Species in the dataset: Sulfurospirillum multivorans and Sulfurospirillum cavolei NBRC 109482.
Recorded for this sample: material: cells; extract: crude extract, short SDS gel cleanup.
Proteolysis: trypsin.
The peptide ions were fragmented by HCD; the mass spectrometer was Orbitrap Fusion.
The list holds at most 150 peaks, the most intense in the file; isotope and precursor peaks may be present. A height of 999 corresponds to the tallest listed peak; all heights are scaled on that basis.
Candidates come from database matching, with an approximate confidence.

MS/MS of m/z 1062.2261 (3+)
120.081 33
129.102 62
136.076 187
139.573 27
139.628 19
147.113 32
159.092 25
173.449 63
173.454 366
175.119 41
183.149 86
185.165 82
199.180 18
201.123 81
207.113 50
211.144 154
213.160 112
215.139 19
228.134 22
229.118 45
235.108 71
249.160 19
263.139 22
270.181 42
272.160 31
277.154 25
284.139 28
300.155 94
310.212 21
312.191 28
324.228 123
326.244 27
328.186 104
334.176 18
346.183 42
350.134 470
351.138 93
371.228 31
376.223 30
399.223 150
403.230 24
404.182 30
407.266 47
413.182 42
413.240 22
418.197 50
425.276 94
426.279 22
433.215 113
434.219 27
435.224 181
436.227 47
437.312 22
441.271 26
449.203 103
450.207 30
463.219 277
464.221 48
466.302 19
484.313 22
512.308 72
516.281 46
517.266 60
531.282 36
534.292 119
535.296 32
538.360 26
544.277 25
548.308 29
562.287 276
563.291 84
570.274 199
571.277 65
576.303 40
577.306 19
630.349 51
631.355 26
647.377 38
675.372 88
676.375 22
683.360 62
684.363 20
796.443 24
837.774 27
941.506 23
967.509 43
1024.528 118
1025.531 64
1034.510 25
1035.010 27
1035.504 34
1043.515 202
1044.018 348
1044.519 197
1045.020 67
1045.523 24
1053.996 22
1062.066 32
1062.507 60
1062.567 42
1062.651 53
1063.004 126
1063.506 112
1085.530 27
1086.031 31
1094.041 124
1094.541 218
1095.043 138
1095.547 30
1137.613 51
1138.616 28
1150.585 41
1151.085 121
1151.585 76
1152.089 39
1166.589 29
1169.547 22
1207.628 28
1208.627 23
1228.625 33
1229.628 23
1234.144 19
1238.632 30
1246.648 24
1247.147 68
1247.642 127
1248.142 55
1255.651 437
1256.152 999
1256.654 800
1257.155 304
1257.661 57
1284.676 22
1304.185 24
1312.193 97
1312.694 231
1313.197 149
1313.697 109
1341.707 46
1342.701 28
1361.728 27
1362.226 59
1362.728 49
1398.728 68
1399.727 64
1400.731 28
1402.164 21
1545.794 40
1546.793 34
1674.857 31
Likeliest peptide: YADIVLPIITPWEQFGGFLGGNLIHSGNR
Posterior probability: 99%
Other candidates: nothing close
Molecular formula: C149H222N38O40 | Monoisotopic mass: 3183.6506 Da | Share of listed intensity explained: 74% | Bonds covered: 21 of 28 | Species: Sulfurospirillum multivorans | Observed mass: 3183.656 Da
Assignments:
175.12: y1+ +R
346.18: y3+ +GN
433.22: y4+ +S
570.27: y5+ +H
683.36: y6+ +I
796.44: y7+ +L
967.51: y9+ +GN
1024.53: y10+ +G
1137.61: y11+ +L
1284.68: y12+ +F
1341.71: y13+ +G
1398.73: y14+ +G
1545.79: y15+ +F
1043.52: y19++
1094.04: y20++ +T
1150.59: y21++ +I
1255.65: y23++ +PI
1312.19: y24++ +L
1361.73: y25++ +V
235.11: b2+ +YA
350.13: b3+ +D
463.22: b4+ +I
562.29: b5+ +V
675.37: b6+ +L
1034.51: y19-H2O++
1085.53: y20-NH3++
1246.65: y23-H2O++
1247.15: y23-NH3++
544.28: b5-H2O+
207.11: a2+
435.22: a4+
534.29: a5+
647.38: a6+
228.13: internal LGG
300.16: internal ADI
310.21: internal VLP
312.19: internal ITP
324.23: internal LPI
326.24: internal IVL
328.19: internal DIV
399.22: internal ADIV
413.18: internal PWE
425.28: internal PIIT
437.31: internal LPII
441.27: internal DIVL
120.08: immonium F
136.08: immonium Y
159.09: immonium W
351.14: b3+ isotope
426.28: internal PIIT isotope
434.22: y4+ isotope
436.23: a4+ isotope
464.22: b4+ isotope
535.30: a5+ isotope
563.29: b5+ isotope
571.28: y5+ isotope
676.38: b6+ isotope
684.36: y6+ isotope
1025.53: y10+ isotope
1035.01: y19-H2O++ isotope
1035.50: y19-H2O++ 2nd isotope
1044.02: y19++ isotope
1044.52: y19++ 2nd isotope
1045.02: y19++ 3rd isotope
1086.03: y20-NH3++ isotope
1094.54: y20++ isotope
1095.04: y20++ 2nd isotope
1095.55: y20++ 3rd isotope
1138.62: y11+ isotope
1247.64: y23-NH3++ isotope
1248.14: y23-NH3++ 2nd isotope
1256.15: y23++ isotope
1256.65: y23++ 2nd isotope
1257.16: y23++ 3rd isotope
1312.69: y24++ isotope
1313.20: y24++ 2nd isotope
1313.70: y24++ 3rd isotope
1342.70: y13+ isotope
1362.23: y25++ isotope
1362.73: y25++ 2nd isotope
1399.73: y14+ isotope
1400.73: y14+ 2nd isotope
1546.79: y15+ isotope